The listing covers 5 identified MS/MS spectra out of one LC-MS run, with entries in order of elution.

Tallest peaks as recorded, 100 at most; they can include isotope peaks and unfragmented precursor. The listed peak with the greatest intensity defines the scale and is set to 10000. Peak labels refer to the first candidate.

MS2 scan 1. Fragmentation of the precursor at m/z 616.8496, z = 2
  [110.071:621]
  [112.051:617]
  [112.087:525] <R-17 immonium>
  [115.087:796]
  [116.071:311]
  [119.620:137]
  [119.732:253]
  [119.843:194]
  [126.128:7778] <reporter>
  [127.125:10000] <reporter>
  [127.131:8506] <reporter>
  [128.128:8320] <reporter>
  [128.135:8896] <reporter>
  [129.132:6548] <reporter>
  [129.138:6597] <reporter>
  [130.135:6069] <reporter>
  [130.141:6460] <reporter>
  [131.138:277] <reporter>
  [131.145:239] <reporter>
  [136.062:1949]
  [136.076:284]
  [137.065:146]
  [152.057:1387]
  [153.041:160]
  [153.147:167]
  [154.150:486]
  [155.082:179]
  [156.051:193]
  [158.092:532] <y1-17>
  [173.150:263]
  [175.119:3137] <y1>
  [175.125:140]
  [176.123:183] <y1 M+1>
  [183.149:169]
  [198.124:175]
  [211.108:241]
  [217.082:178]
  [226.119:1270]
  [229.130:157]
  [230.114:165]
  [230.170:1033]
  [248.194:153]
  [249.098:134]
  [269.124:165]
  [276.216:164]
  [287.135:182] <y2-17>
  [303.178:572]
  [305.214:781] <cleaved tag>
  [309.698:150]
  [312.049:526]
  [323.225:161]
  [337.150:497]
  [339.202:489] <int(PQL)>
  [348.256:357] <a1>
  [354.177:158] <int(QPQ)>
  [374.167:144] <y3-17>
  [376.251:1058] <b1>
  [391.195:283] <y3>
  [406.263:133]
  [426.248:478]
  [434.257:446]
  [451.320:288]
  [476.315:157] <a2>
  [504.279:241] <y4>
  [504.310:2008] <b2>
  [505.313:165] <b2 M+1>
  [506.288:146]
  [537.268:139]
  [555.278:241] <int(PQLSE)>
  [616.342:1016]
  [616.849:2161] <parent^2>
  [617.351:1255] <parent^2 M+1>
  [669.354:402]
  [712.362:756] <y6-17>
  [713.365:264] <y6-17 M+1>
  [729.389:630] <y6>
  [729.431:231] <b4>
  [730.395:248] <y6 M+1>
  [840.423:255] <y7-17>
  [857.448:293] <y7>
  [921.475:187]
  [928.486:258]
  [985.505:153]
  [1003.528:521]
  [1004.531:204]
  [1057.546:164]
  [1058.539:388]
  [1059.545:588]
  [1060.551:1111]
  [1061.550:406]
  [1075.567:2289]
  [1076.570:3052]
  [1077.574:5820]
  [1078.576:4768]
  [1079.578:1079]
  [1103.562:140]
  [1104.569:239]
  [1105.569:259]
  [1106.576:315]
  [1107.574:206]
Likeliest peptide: (+304.21)-AQPQLSER (98%)
Molecular formula: C46[13C]7H90N14[15N]2O17; Stretches of unproven order: P3-Q4, S6-E7

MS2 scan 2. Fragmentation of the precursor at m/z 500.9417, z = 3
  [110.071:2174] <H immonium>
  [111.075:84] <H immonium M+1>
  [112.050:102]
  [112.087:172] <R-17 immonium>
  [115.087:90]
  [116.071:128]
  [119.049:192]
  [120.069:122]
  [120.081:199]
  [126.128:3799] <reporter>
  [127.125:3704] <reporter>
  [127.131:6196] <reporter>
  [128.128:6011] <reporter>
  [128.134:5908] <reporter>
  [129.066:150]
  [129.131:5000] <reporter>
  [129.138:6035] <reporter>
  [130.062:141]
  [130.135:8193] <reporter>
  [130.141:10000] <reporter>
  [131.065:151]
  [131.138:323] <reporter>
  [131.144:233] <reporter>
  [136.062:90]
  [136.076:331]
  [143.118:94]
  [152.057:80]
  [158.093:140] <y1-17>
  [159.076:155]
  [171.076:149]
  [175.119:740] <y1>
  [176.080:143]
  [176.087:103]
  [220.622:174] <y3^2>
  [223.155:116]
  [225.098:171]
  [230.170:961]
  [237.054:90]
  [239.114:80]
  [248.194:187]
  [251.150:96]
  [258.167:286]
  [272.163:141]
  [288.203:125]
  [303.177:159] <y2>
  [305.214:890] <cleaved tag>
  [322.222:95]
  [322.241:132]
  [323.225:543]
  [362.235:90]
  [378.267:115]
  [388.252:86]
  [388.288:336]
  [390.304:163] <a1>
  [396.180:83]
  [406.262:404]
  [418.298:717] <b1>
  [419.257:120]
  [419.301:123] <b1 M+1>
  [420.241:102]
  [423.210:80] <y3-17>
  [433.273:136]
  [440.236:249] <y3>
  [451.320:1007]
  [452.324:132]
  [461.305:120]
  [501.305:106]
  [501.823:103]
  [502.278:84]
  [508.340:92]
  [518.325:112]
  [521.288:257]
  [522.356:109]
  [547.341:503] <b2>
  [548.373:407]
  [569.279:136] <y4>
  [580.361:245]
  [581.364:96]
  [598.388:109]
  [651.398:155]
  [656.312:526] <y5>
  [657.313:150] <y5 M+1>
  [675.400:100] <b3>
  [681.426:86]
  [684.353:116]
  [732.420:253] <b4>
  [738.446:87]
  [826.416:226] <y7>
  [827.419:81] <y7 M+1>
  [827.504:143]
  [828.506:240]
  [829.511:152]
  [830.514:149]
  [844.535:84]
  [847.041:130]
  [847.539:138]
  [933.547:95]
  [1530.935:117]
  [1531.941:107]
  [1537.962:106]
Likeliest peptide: (+304.21)-LEQGLSEHQR (99%)
Molecular formula: C57[13C]7H106N18[15N]2O21; Stretches of unproven order: none

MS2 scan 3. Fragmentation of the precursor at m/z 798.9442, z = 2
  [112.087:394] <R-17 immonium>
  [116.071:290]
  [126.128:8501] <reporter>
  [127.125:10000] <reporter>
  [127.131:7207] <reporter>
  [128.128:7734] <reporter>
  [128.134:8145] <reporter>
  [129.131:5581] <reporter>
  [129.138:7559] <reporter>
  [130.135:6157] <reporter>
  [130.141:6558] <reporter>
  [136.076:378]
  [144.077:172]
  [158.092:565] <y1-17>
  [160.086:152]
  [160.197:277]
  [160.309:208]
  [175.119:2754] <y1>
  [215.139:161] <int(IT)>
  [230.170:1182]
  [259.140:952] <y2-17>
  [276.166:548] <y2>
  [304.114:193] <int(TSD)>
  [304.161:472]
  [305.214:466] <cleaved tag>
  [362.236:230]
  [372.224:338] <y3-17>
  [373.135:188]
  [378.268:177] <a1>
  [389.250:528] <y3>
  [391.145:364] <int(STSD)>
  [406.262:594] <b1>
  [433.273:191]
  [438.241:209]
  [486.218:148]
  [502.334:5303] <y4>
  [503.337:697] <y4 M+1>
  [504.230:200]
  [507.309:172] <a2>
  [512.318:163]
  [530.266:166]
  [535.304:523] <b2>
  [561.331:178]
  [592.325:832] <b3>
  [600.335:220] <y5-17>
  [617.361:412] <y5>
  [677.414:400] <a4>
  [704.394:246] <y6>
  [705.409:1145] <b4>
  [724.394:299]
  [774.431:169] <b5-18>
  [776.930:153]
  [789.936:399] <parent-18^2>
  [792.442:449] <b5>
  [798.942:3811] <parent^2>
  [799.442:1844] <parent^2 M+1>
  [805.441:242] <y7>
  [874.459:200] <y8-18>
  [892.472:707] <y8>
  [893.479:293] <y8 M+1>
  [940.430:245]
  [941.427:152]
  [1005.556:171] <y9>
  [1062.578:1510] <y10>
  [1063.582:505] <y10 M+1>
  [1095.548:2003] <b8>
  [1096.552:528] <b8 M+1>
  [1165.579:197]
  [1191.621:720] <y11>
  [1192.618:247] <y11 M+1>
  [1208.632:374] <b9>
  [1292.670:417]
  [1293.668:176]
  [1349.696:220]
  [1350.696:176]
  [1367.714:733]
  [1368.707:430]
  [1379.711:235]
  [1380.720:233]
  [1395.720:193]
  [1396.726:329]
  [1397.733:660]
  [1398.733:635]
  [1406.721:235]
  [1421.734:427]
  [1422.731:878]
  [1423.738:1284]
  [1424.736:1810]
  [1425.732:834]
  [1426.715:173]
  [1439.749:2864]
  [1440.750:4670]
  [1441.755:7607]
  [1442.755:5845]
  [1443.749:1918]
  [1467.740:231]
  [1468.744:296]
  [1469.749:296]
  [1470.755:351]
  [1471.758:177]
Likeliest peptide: (+304.21)-TEGISTSDIITR (99%)
Molecular formula: C61[13C]7H118N16[15N]2O25; Stretches of unproven order: none

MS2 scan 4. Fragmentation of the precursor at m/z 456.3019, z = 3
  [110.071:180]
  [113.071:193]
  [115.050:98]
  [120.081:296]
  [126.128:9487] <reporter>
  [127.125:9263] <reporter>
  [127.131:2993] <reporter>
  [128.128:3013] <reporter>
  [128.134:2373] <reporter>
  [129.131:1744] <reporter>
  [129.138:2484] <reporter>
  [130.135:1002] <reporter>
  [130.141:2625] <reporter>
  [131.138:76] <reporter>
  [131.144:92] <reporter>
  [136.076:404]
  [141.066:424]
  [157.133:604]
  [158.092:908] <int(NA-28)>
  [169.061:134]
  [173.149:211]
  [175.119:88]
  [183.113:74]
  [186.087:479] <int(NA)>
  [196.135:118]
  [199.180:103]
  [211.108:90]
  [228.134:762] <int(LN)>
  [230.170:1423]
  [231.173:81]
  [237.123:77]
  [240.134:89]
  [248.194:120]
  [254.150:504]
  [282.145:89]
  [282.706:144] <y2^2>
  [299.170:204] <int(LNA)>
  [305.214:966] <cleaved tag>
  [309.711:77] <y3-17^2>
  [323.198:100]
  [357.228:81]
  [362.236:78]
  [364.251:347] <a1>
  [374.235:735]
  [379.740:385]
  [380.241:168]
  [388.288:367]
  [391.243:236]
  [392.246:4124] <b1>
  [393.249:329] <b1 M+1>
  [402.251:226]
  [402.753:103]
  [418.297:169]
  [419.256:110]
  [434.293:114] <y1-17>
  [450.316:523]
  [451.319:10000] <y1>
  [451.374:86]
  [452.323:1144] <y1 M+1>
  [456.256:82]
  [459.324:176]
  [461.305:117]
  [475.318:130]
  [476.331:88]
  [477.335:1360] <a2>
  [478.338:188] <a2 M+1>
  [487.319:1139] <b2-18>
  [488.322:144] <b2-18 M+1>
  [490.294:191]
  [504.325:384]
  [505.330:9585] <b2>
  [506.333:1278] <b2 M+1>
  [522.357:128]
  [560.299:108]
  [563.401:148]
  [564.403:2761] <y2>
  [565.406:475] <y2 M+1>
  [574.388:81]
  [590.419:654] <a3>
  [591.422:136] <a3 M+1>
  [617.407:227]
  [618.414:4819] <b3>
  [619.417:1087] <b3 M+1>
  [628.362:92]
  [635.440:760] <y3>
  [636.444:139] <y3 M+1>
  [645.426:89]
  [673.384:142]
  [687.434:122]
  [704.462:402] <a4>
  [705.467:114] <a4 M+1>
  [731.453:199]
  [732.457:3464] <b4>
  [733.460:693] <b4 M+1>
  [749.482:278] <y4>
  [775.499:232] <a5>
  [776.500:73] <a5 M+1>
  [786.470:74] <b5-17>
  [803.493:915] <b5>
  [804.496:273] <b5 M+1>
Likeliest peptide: (+304.21)-SLLNALK(+304.21) (90%); (+304.21)-SIINALK(+304.21) (5%)
The sequence fits with Ile and with Leu.
Molecular formula: C50[13C]14H113N11[15N]4O16; Stretches of unproven order: none

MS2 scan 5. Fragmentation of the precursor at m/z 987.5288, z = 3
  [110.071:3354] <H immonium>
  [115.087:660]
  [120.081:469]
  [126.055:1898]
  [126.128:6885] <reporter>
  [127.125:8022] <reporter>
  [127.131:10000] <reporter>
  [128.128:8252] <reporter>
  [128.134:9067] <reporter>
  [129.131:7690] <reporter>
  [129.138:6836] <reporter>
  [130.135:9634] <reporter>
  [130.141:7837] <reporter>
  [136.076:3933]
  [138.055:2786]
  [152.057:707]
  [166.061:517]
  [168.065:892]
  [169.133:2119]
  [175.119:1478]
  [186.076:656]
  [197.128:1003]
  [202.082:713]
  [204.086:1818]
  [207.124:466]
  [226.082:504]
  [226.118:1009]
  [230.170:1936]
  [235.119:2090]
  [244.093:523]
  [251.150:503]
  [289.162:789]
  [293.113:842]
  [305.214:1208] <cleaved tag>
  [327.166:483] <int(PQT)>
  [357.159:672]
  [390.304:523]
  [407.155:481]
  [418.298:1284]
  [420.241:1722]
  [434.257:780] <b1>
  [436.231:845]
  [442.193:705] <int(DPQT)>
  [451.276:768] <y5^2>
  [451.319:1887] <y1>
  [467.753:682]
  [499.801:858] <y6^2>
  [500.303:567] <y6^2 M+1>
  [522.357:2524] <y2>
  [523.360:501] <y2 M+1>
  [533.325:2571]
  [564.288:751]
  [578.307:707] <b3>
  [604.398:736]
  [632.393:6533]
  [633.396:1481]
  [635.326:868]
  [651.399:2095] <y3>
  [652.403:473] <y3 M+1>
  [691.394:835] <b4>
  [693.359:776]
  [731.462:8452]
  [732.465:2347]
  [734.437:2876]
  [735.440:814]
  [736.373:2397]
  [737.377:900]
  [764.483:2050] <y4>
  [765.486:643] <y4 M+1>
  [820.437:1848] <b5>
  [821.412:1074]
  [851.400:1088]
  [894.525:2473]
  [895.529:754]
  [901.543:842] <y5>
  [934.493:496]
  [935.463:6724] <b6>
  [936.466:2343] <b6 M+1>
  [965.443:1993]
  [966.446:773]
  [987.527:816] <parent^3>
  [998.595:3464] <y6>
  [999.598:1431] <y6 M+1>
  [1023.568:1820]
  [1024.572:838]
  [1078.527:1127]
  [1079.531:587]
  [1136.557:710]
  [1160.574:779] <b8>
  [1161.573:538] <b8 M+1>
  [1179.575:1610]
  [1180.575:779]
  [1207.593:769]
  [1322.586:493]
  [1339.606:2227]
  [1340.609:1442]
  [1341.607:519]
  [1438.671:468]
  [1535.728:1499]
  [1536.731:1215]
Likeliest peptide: (+304.21)-EGSLEDPQTDSSVSLLPHLEAK(+304.21) (99%)
Molecular formula: C116[13C]14H212N28[15N]4O45; Stretches of unproven order: G2-S3, P7-Q8, T9-L16

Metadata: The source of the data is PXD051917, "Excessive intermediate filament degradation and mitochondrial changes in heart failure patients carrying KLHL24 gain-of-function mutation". The analysed material came from Homo sapiens. enzyme=trypsin. The peptide ions were fragmented by HCD; the mass spectrometer was Orbitrap Exploris 480.